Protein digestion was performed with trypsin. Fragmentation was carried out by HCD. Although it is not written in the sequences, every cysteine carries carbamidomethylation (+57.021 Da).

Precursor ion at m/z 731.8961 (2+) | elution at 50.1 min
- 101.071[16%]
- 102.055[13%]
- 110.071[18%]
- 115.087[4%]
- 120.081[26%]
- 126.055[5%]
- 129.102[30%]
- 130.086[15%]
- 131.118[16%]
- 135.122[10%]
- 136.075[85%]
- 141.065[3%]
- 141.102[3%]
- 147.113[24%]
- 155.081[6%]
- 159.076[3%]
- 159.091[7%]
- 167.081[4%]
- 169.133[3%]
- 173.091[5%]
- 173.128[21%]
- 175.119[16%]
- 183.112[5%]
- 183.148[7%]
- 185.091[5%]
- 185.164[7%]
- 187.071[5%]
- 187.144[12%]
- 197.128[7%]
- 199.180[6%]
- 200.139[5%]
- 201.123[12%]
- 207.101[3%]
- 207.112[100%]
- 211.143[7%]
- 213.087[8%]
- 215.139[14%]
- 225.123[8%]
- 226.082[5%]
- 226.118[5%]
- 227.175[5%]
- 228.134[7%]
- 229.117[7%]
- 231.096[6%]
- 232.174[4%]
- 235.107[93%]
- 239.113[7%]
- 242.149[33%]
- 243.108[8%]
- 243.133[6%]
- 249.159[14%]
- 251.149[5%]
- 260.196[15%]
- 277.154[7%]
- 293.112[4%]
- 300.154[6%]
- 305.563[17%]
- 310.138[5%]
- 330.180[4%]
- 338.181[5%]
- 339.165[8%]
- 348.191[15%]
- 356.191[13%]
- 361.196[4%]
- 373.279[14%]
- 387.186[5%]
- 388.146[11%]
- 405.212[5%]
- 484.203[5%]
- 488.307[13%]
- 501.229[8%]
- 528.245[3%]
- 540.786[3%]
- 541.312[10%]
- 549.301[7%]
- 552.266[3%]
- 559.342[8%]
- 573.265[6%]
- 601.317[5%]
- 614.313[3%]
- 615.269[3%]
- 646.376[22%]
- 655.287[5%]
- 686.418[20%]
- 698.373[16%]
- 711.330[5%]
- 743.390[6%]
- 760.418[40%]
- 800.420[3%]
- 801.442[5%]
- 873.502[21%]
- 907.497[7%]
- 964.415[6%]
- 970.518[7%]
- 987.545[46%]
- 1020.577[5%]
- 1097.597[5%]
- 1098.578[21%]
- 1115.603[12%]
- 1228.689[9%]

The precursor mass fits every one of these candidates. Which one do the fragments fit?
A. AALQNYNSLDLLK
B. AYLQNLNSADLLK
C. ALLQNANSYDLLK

Answer: B (AYLQNLNSADLLK).

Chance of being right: 99%
Fragment matches:
mz,ion
101.071,imm. Q
129.102,y1-H2O
130.086,y1-NH3
136.075,imm. Y
141.065,internal SA-H2O
147.113,y1
159.076,internal SA
187.071,internal AD
199.180,internal LL-CO
200.139,internal NL-CO
201.123,internal DL-CO
207.112,a2
227.175,internal LL
228.134,internal NL
229.117,internal DL
235.107,b2
242.149,internal LQ
243.108,internal QN
249.159,internal YL-CO
260.196,y2
277.154,internal YL
300.154,internal ADL
330.180,b3-H2O
348.191,b3
356.191,internal LQN
373.279,y3
387.186,internal SADL
388.146,internal NSAD
405.212,internal YLQ
488.307,y4
549.301,y10-H2O²⁺
559.342,y5
573.265,b5-NH3
646.376,y6
743.390,y7-NH3
760.418,y7
873.502,y8
970.518,y9-NH3
987.545,y9
1097.597,y10-H2O
1098.578,y10-NH3
1115.603,y10
1228.689,y11